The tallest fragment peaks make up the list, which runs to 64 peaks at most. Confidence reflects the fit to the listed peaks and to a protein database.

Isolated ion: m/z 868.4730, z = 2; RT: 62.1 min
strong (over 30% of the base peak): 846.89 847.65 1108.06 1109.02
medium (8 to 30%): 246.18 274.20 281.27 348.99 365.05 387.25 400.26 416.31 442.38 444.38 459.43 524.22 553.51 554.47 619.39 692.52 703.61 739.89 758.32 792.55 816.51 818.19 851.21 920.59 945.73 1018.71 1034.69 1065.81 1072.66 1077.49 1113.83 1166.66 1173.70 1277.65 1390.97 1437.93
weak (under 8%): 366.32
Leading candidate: GKLTYTQQLEDLK(+43.01)R 90%
Elemental formula: C75H126N22O25 | Precursor error: +2.9 ppm | Matched intensity: 26% | Backbone bonds with an ion: 8 of 13 | Order not shown by the fragments: G1-L3, E10-D11, L12-R14
What each peak is:
| m/z | ion |
|---|---|
| 281.27 | b3-H2O |
| 400.26 | b4 |
| 442.38 | y3-NH3 |
| 459.43 | y3 |
| 703.61 | y5 |
| 792.55 | b7 |
| 816.51 | y6 |
| 920.59 | b8 |
| 1072.66 | y8 |
| 1173.70 | y9 |
| 1277.65 | b11 |
| 1437.93 | y11 |

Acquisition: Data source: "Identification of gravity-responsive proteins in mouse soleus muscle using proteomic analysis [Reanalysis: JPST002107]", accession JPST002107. The sample derives from Mus musculus. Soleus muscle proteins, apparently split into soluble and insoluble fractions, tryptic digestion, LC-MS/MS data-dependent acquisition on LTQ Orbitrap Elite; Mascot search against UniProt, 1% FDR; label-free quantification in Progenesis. For digestion, trypsin was used. Instrument: LTQ Orbitrap Elite; fragmentation: CID. Low-resolution MS/MS; allow 0.5 m/z on fragment masses.